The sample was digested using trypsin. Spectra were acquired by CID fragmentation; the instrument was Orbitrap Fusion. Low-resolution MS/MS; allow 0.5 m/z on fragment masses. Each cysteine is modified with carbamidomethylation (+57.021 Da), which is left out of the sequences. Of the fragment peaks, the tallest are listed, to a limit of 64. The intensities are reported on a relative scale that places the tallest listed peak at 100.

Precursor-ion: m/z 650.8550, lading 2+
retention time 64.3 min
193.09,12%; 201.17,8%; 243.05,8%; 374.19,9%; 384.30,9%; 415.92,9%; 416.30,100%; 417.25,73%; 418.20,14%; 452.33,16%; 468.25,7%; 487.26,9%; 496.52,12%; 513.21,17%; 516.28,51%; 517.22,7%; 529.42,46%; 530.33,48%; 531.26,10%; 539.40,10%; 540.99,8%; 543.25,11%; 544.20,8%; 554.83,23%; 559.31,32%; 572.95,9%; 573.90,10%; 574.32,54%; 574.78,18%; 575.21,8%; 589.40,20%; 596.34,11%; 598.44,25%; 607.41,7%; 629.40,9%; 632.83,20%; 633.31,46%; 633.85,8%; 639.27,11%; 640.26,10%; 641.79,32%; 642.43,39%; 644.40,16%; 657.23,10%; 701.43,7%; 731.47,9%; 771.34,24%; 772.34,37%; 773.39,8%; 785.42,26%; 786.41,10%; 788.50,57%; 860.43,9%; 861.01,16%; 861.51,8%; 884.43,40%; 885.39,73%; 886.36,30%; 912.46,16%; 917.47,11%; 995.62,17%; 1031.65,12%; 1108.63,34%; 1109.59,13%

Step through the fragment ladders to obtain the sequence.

Taking the precursor at m/z 650.8550 with its charge of 2+, we get a neutral mass of 1299.695 Da.

y ladder, read from the C-terminal end, beginning with water plus a proton (19.018):
y2 193.09: +174.07 = a gap consistent with S + S
y ion 516.28: +323.19 = possibly C(+57.02) + Y, or H + W (order not shown)
y ion 644.40: +128.12 = K/Q
y ion 731.47: +87.07 = S
y ion 788.50: +57.03 = G
y ion 917.47: +128.97 = E
y ion 1031.65: +114.18 = N
Last y -> MH+ (whole peptide): 269.05 = possibly L/I + R (order not shown)

b series, reading in from the N-terminus, initial value a proton (1.007):
b ion 384.30: +383.29 = an unresolved gap
b ion 513.21: +128.91 = E
b ion 657.23: +144.02 = possibly G + S (order not shown)
b ion 785.42: +128.19 = K/Q
b ion 995.62: +210.20 = possibly L/I + P (order not shown)
b ion 1108.63: +113.01 = L/I
Delta (MH+ - H2O - last b): 174.06 = a gap consistent with S + S

These steps get as far as [269.05]NEGS(K/Q)[210.20]L[174.07], leaving the gaps open. L = Leu or Ile.

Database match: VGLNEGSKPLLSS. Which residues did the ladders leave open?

VGL accounts for the 269.05 gap (calc. 269.174).
PL accounts for the 210.20 gap (calc. 210.137).
SS accounts for the 174.07 gap (calc. 174.064).
The whole peptide comes to 1299.703 Da, against 1299.695 measured.

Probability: 99%
Ions assigned: y2 +SS 193.09; y5 +PLL 516.28; y6 +K 644.40; y7 +S 731.47; y8 +G 788.50; y9 +E 917.47; y10 +N 1031.65; y11^2+ +L 572.95; b4 384.30; b5 +E 513.21; b7 +GS 657.23; b8 +K 785.42; b10 +PL 995.62; b11 +L 1108.63; b11^2+ 554.83; b12^2+ +S 598.44; b7-18 639.27; p-18^2+ 641.79; y5 iso1 517.22; b8 iso1 786.41; b11 iso1 1109.59